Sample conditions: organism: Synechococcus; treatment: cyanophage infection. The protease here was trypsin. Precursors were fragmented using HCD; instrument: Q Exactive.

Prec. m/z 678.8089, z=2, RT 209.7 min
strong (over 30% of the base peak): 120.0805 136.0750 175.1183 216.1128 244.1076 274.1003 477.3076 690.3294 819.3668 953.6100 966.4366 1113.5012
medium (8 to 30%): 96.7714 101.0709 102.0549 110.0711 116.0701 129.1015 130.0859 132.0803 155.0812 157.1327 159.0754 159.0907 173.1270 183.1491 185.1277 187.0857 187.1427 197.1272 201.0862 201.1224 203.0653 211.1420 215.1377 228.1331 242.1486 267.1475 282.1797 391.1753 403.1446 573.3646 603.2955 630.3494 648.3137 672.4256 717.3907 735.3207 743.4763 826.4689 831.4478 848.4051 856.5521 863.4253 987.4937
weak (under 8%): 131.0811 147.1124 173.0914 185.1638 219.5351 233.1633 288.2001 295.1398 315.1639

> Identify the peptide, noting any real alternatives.
#1 GWFFESWNQR, 0.99

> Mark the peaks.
{"imm(Q)": 101.0709, "imm(E)": 102.0549, "imm(F)": 120.0805, "imm(W)": 159.0907, "y1": 175.1183, "a2": 216.1128, "b2": 244.1076, "b3": 391.1753, "y4": 603.2955, "y5": 690.3294, "y6": 819.3668, "y7": 966.4366, "y8": 1113.5012}

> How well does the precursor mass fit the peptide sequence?
Referenced to the computed m/z of 678.8096, the error is -1.1 ppm.

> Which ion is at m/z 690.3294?
The peak at m/z 690.3294 is y5: the last 5 residues (SWNQR), charge 1+.

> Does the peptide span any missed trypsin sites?
None present.